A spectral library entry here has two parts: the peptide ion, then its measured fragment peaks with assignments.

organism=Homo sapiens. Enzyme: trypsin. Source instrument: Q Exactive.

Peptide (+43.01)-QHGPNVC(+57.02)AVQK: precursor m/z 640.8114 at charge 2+
picco 129.102: 16 <y(1)-H2O+>
picco 147.113: 13 <y(1)+>
picco 172.071: 17 <b(1)+>
picco 175.119: 15
picco 195.088: 21 <internal HG>
picco 221.104: 14
picco 240.134: 18
picco 243.107: 10
picco 244.166: 29
picco 249.098: 30
picco 258.145: 62 <y(2)-NH3+>
picco 264.110: 16
picco 275.171: 30 <y(2)+>
picco 286.102: 12
picco 292.104: 35 <b(2)-NH3+>
picco 300.130: 18
picco 309.131: 60 <b(2)+>
picco 311.170: 13 <internal PNV>
picco 321.154: 16
picco 323.146: 10
picco 331.146: 19 <internal VC(+57.02)A>
picco 338.660: 17 <b(6)++>
picco 349.125: 29 <b(3)-NH3+>
picco 364.658: 17
picco 366.151: 41 <b(3)+>
picco 368.191: 12 <internal GPNV>
picco 373.171: 35
picco 374.238: 17 <y(3)+>
picco 445.276: 36 <y(4)+>
picco 526.262: 165
picco 542.239: 36 <internal PNVC(+57.02)A>
picco 546.765: 33 <y(10)-NH3++>
picco 555.280: 309 <y(10)++>
picco 605.307: 98 <y(5)+>
picco 610.300: 147
picco 632.298: 116 <p-NH3++>
picco 673.339: 137
picco 676.318: 91 <b(6)+>
picco 704.371: 53 <y(6)+>
picco 736.319: 129
picco 807.384: 94
picco 835.380: 228
picco 907.387: 241 <b(8)+>
picco 915.471: 545 <y(8)+>
picco 945.424: 114
picco 963.449: 136
picco 972.493: 1000 <y(9)+>
picco 989.417: 107 <b(9)-NH3+>
picco 1006.442: 134 <b(9)+>
P(correct): 85%

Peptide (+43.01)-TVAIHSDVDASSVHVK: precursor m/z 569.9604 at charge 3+
picco 120.081: 16
picco 129.102: 40 <y(1)-H2O+>
picco 130.086: 28 <y(1)-NH3+>
picco 136.076: 25
picco 145.061: 37 <b(1)+>
picco 147.113: 44 <y(1)+>
picco 156.077: 14
picco 159.076: 21 <internal AS>
picco 172.071: 27
picco 173.129: 128
picco 175.119: 31
picco 201.123: 39
picco 226.119: 115 <b(2)-H2O+>
picco 228.172: 10 <y(2)-H2O+>
picco 234.124: 12
picco 237.135: 55 <internal VH>
picco 244.130: 34 <b(2)+>
picco 244.165: 18
picco 246.181: 64 <y(2)+>
picco 251.150: 48 <internal IH>
picco 254.113: 14
picco 271.141: 14
picco 279.134: 63
picco 284.161: 12
picco 289.161: 16
picco 304.177: 21
picco 315.167: 55 <b(3)+>
picco 322.186: 74 <internal AIH>
picco 324.164: 29
picco 328.690: 21 <y(6)++>
picco 329.151: 32
picco 338.182: 12 <internal IHS>
picco 340.125: 28 <internal HSD>
picco 370.207: 14
picco 383.239: 129 <y(3)+>
picco 389.251: 13
picco 409.220: 22 <internal AIHS>
picco 411.197: 79 <internal SSVH>
picco 421.254: 28 <internal VAIH>
picco 423.236: 24 <internal SVHV>
picco 439.194: 31 <internal HSDV>
picco 509.221: 50
picco 510.267: 67
picco 518.228: 82
picco 524.245: 119
picco 537.279: 41
picco 552.289: 44
picco 554.222: 140
picco 565.315: 39 <b(5)+>
picco 588.350: 81
picco 623.314: 90
picco 631.347: 91
picco 631.814: 108 <y(12)-H2O++>
picco 640.816: 481 <y(12)++>
picco 656.372: 531 <y(6)+>
picco 666.870: 186
picco 667.296: 68
picco 682.346: 175
picco 717.391: 133
picco 724.367: 135 <y(14)-NH3++>
picco 727.409: 310 <y(7)+>
picco 732.877: 205 <y(14)++>
picco 738.330: 334
picco 767.370: 388 <b(7)+>
picco 779.401: 257
picco 781.392: 196 <b(15)++>
picco 818.438: 163
picco 823.420: 259
picco 838.427: 332
picco 842.438: 382 <y(8)+>
picco 937.487: 339
picco 981.467: 369 <b(9)+>
picco 1143.565: 1000 <y(11)+>
P(correct): 90%